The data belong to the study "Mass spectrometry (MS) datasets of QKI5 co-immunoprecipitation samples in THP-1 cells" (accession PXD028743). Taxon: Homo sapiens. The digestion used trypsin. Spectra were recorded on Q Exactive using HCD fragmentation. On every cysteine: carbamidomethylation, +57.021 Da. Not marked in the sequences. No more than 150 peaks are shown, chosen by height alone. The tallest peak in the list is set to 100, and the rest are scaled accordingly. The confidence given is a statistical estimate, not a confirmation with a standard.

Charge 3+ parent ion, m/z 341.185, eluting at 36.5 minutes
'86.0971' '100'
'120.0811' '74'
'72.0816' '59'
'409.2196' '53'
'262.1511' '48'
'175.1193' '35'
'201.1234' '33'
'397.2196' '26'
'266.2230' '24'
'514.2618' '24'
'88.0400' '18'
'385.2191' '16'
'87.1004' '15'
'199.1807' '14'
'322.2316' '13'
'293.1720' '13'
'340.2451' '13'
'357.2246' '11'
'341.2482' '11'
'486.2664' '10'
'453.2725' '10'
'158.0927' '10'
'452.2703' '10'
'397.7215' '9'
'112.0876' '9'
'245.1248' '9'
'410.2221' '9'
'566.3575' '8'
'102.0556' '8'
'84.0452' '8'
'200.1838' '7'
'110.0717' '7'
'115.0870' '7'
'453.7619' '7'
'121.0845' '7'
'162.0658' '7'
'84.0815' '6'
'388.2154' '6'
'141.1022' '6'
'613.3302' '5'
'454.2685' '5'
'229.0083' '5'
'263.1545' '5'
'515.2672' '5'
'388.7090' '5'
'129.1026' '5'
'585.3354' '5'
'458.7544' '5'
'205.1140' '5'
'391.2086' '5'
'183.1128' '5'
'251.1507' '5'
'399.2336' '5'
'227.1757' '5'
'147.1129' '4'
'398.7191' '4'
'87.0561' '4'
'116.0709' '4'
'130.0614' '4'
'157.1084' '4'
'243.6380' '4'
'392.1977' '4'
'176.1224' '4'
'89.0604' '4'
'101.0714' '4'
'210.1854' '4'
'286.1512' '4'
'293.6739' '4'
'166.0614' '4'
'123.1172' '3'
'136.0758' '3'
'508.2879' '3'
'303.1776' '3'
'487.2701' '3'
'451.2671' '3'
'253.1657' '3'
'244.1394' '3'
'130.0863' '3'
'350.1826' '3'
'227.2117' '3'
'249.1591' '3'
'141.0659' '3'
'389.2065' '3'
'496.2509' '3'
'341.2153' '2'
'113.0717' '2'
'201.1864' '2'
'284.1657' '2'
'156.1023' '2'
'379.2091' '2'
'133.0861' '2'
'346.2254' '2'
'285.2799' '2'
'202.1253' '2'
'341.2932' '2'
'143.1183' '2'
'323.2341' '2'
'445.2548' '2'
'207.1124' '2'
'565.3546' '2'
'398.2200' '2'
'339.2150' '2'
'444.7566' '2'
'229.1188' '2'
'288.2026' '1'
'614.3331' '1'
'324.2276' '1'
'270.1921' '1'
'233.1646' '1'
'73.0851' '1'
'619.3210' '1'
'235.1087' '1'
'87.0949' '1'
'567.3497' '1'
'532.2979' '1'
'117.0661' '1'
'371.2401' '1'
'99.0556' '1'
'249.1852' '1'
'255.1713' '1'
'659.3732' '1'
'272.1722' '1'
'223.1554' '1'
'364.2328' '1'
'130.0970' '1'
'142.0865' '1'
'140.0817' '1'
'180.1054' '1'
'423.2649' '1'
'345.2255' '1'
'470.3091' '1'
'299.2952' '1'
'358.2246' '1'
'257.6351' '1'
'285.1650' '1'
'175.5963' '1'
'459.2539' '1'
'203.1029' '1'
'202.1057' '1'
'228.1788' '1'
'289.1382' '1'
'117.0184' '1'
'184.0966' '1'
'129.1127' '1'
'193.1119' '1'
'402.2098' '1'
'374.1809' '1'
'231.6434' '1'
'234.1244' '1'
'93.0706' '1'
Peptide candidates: {"DLREVFSR": "very high, 99%"}
Formula: C44H72N14O14
Monoisotopic mass: 1020.5352 Da
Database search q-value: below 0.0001
Protein match: Transformer-2 protein homolog alpha (TRA2A, Q13595)
Location: 134-141
Observed mass: 1020.533 Da
Order not fixed by the main ion series: none
Assigned peaks: 175.1193 [y1 +R]; 262.1511 [y2 +S]; 409.2196 [y3 +F]; 205.1140 [y3^2+]; 508.2879 [y4 +V]; 397.2196 [y6^2+ +RE]; 453.7619 [y7^2+ +L]; 229.1188 [b2 +DL]; 385.2191 [b3 +R]; 193.1119 [b3^2+]; 514.2618 [b4 +E]; 257.6351 [b4^2+]; 613.3302 [b5 +V]; 157.1084 [y1-H2O]; 158.0927 [y1-NH3]; 244.1394 [y2-H2O]; 245.1248 [y2-NH3]; 391.2086 [y3-H2O]; 619.3210 [y5-H2O]; 388.2154 [y6-H2O^2+]; 388.7090 [y6-NH3^2+]; 444.7566 [y7-H2O^2+]; 496.2509 [b4-H2O]; 88.0400 [a1]; 201.1234 [a2]; 357.2246 [a3]; 486.2664 [a4]; 585.3354 [a5]; 207.1124 [int. FS-CO]; 235.1087 [int. FS]; 270.1921 [int. LR]; 286.1512 [int. RE]; 399.2336 [int. LRE]; 72.0816 [imm V]; 84.0452 [imm E-H2O]; 86.0971 [imm L/I]; 102.0556 [imm E]; 112.0876 [imm R-NH3]; 120.0811 [imm F]; 129.1127 [imm R]; 73.0851 [imm V isotope]; 87.1004 [imm L/I isotope]; 121.0845 [imm F isotope]; 176.1224 [y1 isotope]; 202.1253 [a2 isotope]; 263.1545 [y2 isotope]; 358.2246 [a3 isotope]; 397.7215 [y6^2+ isotope]; 398.2200 [y6^2+ 2nd isotope]; 410.2221 [y3 isotope]; 445.2548 [y7-H2O^2+ isotope]; 487.2701 [a4 isotope]; 515.2672 [b4 isotope]; 614.3331 [b5 isotope]